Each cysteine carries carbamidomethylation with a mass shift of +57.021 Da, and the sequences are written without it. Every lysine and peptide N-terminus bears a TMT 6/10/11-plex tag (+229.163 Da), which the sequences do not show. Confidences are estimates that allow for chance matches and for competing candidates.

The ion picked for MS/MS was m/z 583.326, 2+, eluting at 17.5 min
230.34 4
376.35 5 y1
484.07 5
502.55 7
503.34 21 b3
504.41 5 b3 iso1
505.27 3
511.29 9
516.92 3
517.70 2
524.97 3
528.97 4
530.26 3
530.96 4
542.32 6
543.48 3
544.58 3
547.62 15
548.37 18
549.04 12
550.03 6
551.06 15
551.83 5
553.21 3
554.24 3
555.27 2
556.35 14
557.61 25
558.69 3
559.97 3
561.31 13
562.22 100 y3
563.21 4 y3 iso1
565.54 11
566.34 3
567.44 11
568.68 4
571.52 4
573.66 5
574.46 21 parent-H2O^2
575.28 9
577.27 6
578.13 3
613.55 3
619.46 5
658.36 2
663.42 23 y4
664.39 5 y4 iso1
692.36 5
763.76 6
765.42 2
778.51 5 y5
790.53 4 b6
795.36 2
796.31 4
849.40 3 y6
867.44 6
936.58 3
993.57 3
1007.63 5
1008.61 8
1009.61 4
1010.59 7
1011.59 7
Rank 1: SADTGEK
Confidence: 98%
Not ruled out: n/a
Molecular formula: C43[13C]8H86N10[15N]2O18 | Share of listed intensity explained: 37% | Bond coverage: 5 of 6 | From protein: Intermembrane lipid transfer protein VPS13C (VPS13C, Q709C8) | Location: 463-469 | Species: Homo sapiens | Residues the ladder does not order: G5-E6

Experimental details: The specimen is from Homo sapiens. Sample details: material: GFP-trap pulldown from cultured cells; treatment: GFP-trap pull-down; method: TMT 10plex, high-pH fractionated, SPS-MS3, Proteome Discoverer result file. Peptides were produced with trypsin as the protease. Fragmentation technique: CID. Fragment masses are of low resolution, good to about 0.5 m/z.